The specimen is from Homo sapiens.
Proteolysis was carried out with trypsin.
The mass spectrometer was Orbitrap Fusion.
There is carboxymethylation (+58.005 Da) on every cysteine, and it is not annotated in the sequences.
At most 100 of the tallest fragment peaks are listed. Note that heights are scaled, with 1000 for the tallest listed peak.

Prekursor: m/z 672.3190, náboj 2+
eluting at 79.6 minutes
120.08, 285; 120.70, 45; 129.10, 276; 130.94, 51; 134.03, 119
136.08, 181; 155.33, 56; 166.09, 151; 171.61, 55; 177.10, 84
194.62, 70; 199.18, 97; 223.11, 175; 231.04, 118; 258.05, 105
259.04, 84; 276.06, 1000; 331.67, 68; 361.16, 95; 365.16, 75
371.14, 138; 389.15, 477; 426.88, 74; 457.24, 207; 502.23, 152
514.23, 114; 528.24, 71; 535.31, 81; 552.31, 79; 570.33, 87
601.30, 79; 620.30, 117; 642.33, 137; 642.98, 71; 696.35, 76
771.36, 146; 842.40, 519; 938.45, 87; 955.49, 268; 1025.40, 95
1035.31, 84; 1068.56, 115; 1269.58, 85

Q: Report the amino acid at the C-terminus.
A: That is phenylalanine (F).

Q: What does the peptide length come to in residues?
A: The peptide is 11 residues long.

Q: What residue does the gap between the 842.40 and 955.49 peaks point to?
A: Gap: 113.09 | Match: leucine or isoleucine (L/I) | Residue mass: 113.08

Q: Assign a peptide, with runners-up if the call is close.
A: CNLLAEKQYGF
Confidence: confident

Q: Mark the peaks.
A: imm(F) at 120.08; a1+ at 134.03; imm(Y) at 136.08; y1+ at 166.09; y2+ at 223.11; b2-H2O+ at 258.05; b2-NH3+ at 259.04; b2+ at 276.06; a3+ at 361.16; b3-H2O+ at 371.14; b3+ at 389.15; int AEKQ at 457.24; b4+ at 502.23; y4+ at 514.23; y5+ at 642.33; y6+ at 771.36; y7+ at 842.40; y8-NH3+ at 938.45; y8+ at 955.49; y9+ at 1068.56

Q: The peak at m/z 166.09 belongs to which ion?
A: Identity of m/z 166.09: y1+ - the last residue (F), charge 1+.

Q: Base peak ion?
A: The signal at m/z 276.06 is annotated b2+: the first 2 residues (CN), charge 1+.

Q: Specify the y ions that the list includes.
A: y1, y2, y4, y5, y6, y7, y8 and y9.